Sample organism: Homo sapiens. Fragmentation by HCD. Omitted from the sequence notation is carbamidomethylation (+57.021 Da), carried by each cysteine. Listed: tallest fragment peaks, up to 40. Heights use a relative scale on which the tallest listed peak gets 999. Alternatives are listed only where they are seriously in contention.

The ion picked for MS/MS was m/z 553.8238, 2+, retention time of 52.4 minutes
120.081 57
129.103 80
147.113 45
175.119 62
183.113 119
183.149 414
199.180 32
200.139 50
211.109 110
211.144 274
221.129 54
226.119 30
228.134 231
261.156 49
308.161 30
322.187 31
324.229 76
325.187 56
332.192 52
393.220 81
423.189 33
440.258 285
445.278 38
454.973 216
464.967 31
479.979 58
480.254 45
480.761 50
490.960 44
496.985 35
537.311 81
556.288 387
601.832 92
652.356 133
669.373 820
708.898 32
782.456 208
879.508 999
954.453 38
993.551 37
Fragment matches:
| m/z | ion |
|---|---|
| 120.081 | Imm-F |
| 175.119 | y1 |
| 183.149 | int(PI-CO) |
| 200.139 | a2 |
| 211.109 | b2-NH3 |
| 211.144 | int(PI) |
| 228.134 | b2 |
| 308.161 | b3-NH3 |
| 322.187 | y2 |
| 324.229 | int(PII) |
| 325.187 | b3 |
| 440.258 | y7++ |
| 556.288 | y4 |
| 669.373 | y5 |
| 782.456 | y6 |
| 879.508 | y7 |
| 993.551 | y8 |
Proposed peptides:
  INPIIYAFR	99%
Mods: none
Theoretical neutral mass: 1105.6284 Da
Mass error: +4.2 ppm
Share of listed intensity explained: 74%
Precursor neutral mass: 1105.633 Da